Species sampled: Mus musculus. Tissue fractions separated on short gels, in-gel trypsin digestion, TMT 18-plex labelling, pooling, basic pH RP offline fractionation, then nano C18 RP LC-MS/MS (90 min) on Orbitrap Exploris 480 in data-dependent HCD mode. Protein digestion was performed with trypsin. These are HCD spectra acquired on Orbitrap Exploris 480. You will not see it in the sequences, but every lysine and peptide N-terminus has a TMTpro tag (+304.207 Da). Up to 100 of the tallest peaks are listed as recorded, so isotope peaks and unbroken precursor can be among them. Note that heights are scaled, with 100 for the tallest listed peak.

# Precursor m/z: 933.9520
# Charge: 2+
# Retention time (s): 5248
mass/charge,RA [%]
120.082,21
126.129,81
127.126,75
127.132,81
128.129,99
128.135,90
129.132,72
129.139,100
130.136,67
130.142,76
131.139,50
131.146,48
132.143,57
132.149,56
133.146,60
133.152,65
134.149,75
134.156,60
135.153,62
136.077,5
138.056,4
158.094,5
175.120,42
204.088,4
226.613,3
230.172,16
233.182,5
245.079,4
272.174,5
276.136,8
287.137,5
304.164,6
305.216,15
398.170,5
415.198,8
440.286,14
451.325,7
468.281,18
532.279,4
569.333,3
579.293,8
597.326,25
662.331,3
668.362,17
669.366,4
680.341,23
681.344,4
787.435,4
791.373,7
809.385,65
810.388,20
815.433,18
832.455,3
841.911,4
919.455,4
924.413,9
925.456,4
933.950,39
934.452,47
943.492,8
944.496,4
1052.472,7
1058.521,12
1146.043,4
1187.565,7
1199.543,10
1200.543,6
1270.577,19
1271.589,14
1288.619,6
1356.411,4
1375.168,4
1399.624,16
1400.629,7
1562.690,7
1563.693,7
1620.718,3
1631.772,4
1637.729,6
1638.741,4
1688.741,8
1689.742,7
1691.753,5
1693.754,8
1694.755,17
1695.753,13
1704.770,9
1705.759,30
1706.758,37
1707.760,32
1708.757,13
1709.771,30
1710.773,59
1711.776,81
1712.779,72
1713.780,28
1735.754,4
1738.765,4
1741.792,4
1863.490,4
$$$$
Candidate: YEAFQDETFQER - very high
PTMs: only the fixed ones
Elemental formula: C77[13C]7H120N18[15N]2O28
Intensity explained: 76%
Bonds covered: 10 of 11
From protein: Hephaestin (Heph, Q9Z0Z4)
Position in protein: 433-444
Species: Mus musculus
Measured neutral mass: 1865.889 Da
Fragment ions:
* 120.08 = Imm-F
* 126.13 = reporter ion
* 127.13 = reporter ion
* 127.13 = reporter ion
* 128.13 = reporter ion
* 128.14 = reporter ion
* 129.13 = reporter ion
* 129.14 = reporter ion
* 130.14 = reporter ion
* 130.14 = reporter ion
* 131.14 = reporter ion
* 131.15 = reporter ion
* 132.14 = reporter ion
* 132.15 = reporter ion
* 133.15 = reporter ion
* 133.15 = reporter ion
* 134.15 = reporter ion
* 134.16 = reporter ion
* 135.15 = reporter ion
* 136.08 = Imm-Y
* 158.09 = y1-NH3
* 175.12 = y1
* 245.08 = internal DE
* 276.14 = internal FQ
* 287.14 = y2-NH3
* 304.16 = y2
* 305.22 = cleaved tag
* 415.20 = y3-NH3
* 440.29 = a1
* 468.28 = b1
* 569.33 = a2
* 579.29 = y4
* 597.33 = b2
* 662.33 = y5-H2O
* 668.36 = b3
* 669.37 = b3+i
* 680.34 = y5
* 681.34 = y5+i
* 787.44 = a4
* 791.37 = y6-H2O
* 809.39 = y6
* 810.39 = y6+i
* 815.43 = b4
* 924.41 = y7
* 933.95 = precursor²⁺
* 934.45 = precursor²⁺+i
* 943.49 = b5
* 944.50 = b5+i
* 1052.47 = y8
* 1058.52 = b6
* 1187.57 = b7
* 1199.54 = y9
* 1200.54 = y9+i
* 1270.58 = y10
* 1271.59 = y10+i
* 1288.62 = b8
* 1399.62 = y11
* 1400.63 = y11+i